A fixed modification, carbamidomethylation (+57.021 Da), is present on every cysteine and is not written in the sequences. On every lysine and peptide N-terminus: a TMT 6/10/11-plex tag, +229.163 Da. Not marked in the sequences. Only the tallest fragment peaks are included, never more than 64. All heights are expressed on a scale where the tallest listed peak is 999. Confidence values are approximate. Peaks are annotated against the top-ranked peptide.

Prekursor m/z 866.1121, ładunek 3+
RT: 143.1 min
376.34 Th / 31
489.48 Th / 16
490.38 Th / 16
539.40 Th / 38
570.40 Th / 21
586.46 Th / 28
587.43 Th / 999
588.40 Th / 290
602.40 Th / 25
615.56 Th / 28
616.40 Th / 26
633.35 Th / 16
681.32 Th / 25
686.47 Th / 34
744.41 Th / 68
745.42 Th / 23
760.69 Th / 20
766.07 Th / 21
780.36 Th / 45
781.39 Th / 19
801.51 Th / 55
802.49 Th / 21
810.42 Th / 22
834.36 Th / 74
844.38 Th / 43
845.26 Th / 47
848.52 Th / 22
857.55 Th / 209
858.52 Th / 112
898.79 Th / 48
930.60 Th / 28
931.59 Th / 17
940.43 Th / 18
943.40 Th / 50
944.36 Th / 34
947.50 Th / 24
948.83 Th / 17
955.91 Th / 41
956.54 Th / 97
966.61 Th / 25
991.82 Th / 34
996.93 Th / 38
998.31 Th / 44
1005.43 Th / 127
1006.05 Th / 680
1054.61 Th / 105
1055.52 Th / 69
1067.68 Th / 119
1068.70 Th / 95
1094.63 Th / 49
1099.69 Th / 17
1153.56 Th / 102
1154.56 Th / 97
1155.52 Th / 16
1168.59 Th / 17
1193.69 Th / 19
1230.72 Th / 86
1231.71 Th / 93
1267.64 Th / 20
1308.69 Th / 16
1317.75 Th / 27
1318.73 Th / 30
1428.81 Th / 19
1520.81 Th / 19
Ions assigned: 376.34 [y1] | 490.38 [y2] | 587.43 [y3] | 686.47 [y4] | 801.51 [y5] | 930.60 [y6] | 539.40 [y7++] | 991.82 [y15++] | 744.41 [b4] | 857.55 [b5] | 1067.68 [b7] | 1230.72 [b8] | 1317.75 [b9] | 955.91 [b14++] | 1005.43 [b15++] | 570.40 [y3-NH3] | 588.40 [y3 isotope] | 745.42 [b4 isotope] | 802.49 [y5 isotope] | 858.52 [b5 isotope] | 931.59 [y6 isotope] | 1068.70 [b7 isotope]
Proposed sequence: QQEELPIYSSDFEDVPNK - confident, 99%
Modified residues: only the fixed ones; Monoisotopic mass: 2595.3110 Da; Explained intensity: 53%; Bonds covered: 13 of 17; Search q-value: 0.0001; Organism: Homo sapiens; Precursor neutral mass: 2595.314 Da

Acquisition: Source species: Homo sapiens. Sample details: run type: fraction series; strain: Jurkat; material: cells; health: T-cell acute lymphoblastic leukemia cell line; time: 4 hours; tmt channels: vehicle (DMSO) x3, ALV1 1 µM, ALV2 1 µM; fraction: 10. Protease used: trypsin. Setup: Orbitrap Fusion Lumos, CID. Low-resolution MS/MS; allow 0.5 m/z on fragment masses.